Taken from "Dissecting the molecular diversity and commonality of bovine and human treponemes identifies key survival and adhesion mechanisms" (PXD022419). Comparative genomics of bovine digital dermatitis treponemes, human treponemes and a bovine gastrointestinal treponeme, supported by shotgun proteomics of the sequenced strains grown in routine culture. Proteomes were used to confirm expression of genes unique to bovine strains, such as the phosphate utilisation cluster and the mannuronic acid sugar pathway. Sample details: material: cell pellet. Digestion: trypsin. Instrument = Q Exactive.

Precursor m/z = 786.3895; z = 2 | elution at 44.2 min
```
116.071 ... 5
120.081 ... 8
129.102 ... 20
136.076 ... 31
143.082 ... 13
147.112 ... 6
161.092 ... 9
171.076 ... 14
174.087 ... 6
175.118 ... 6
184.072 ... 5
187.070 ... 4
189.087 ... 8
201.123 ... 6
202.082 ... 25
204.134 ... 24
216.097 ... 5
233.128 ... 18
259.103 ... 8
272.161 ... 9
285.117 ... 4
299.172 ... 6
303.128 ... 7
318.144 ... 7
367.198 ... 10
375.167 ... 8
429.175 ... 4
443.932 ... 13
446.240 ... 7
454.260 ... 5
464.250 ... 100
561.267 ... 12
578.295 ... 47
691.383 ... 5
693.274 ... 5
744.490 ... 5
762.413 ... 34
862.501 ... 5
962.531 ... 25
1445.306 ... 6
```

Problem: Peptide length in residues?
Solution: It contains 15 residues.

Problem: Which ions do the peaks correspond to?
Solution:
- y1-H2O, 129.10
- Imm-Y, 136.08
- y1, 147.11
- a2, 161.09
- b2-H2O, 171.08
- internal NS-CO, 174.09
- internal NS-H2O, 184.07
- b2, 189.09
- internal TV, 201.12
- internal NS, 202.08
- y2, 204.13
- internal TN, 216.10
- internal NSG, 259.10
- internal TVA, 272.16
- b3-H2O, 285.12
- internal AIN, 299.17
- b3, 303.13
- internal PYG, 318.14
- y3, 367.20
- internal NPY, 375.17
- b5-H2O, 429.18
- y4-H2O, 446.24
- y4, 464.25
- y5-NH3, 561.27
- y5, 578.30
- y6, 691.38
- y7, 762.41
- y9, 962.53

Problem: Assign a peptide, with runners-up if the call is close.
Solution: STNSGYTVAINPYGK
Confidence: near certain, 99%

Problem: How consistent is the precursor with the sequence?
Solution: The m/z should be 786.3886 in theory, so the error is +1.1 ppm.